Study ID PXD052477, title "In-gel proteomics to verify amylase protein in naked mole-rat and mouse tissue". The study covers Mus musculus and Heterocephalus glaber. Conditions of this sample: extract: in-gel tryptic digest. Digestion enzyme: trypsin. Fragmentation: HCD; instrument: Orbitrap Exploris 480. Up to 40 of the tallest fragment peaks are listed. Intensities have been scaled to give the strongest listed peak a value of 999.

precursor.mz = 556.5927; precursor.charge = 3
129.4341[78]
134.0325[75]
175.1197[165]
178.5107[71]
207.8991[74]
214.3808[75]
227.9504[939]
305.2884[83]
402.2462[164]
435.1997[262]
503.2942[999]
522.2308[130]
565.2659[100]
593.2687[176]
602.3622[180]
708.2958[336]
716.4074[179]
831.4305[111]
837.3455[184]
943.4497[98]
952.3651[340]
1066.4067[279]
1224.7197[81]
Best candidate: RYN(deam)SADEDNVTQVR (very strong, 98%)
Elemental formula: C67H106N22O28
Monoisotopic mass: 1666.7547 Da
Error: +0.9 ppm
Intensity explained: 71%
Cleavages seen: 10 of 13
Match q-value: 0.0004
Measured neutral mass: 1666.756 Da
Residues whose order the peaks leave open: R1-N3, Q12-V13
Peak identities:
| m/z | ion |
|---|---|
| 175.1197 | y1 |
| 402.2462 | y3 |
| 503.2942 | y4 |
| 602.3622 | y5 |
| 716.4074 | y6 |
| 831.4305 | y7 |
| 435.1997 | b3 |
| 522.2308 | b4 |
| 593.2687 | b5 |
| 708.2958 | b6 |
| 837.3455 | b7 |
| 952.3651 | b8 |
| 1066.4067 | b9 |
| 943.4497 | y8-NH3 |
| 565.2659 | y10-NH3(2+) |